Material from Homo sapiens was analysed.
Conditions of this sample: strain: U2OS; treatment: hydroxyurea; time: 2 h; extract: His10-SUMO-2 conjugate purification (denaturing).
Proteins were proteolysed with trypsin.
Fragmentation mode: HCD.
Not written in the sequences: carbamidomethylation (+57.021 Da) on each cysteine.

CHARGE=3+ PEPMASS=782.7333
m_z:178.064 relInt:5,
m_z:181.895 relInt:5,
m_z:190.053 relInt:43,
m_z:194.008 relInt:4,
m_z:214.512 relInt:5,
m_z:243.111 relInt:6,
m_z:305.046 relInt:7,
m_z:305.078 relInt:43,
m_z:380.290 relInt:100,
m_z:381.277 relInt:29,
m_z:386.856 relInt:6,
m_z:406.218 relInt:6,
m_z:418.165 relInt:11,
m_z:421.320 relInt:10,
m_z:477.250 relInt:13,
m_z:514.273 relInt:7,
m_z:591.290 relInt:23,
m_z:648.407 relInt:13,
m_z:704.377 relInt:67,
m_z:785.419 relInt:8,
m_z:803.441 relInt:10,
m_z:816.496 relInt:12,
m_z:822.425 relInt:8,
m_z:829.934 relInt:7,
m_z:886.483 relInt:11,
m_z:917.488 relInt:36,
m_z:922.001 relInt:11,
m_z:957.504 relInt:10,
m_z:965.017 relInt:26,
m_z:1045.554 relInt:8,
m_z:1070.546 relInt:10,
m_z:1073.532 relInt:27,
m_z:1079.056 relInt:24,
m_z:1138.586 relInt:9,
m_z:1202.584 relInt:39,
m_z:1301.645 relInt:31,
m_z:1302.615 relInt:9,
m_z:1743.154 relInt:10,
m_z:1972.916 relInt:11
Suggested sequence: (+42.01)-M(+15.99)DLSALRVEEVQNVINAMQK - 99%
Mods: acetylation on the N-terminus and oxidation on M1
Elemental formula: C98H168N28O34S2
Calculated mass: 2345.1719 Da
Matched intensity: 56%
From protein: Breast cancer type 1 susceptibility protein (BRCA1, P38398)
Position in protein: 1-20
Taxon: Homo sapiens
Precursor neutral mass: 2345.178 Da
Annotated peaks:
m_z:178.064 relInt:5 annotation:?,
m_z:181.895 relInt:5 annotation:?,
m_z:190.053 relInt:43 annotation:b(1)+,
m_z:194.008 relInt:4 annotation:?,
m_z:214.512 relInt:5 annotation:?,
m_z:243.111 relInt:6 annotation:internal QN,
m_z:305.046 relInt:7 annotation:?,
m_z:305.078 relInt:43 annotation:b(2)+,
m_z:380.290 relInt:100 annotation:?,
m_z:381.277 relInt:29 annotation:?,
m_z:386.856 relInt:6 annotation:?,
m_z:406.218 relInt:6 annotation:y(3)+,
m_z:418.165 relInt:11 annotation:b(3)+,
m_z:421.320 relInt:10 annotation:?,
m_z:477.250 relInt:13 annotation:y(4)+,
m_z:514.273 relInt:7 annotation:?,
m_z:591.290 relInt:23 annotation:y(5)+,
m_z:648.407 relInt:13 annotation:?,
m_z:704.377 relInt:67 annotation:y(6)+,
m_z:785.419 relInt:8 annotation:?,
m_z:803.441 relInt:10 annotation:y(7)+,
m_z:816.496 relInt:12 annotation:?,
m_z:822.425 relInt:8 annotation:?,
m_z:829.934 relInt:7 annotation:?,
m_z:886.483 relInt:11 annotation:?,
m_z:917.488 relInt:36 annotation:y(8)+,
m_z:922.001 relInt:11 annotation:?,
m_z:957.504 relInt:10 annotation:?,
m_z:965.017 relInt:26 annotation:y(17)++,
m_z:1045.554 relInt:8 annotation:y(9)+,
m_z:1070.546 relInt:10 annotation:y(19)-NH3++,
m_z:1073.532 relInt:27 annotation:b(9)+,
m_z:1079.056 relInt:24 annotation:?,
m_z:1138.586 relInt:9 annotation:?,
m_z:1202.584 relInt:39 annotation:b(10)+,
m_z:1301.645 relInt:31 annotation:b(11)+,
m_z:1302.615 relInt:9 annotation:?,
m_z:1743.154 relInt:10 annotation:?,
m_z:1972.916 relInt:11 annotation:?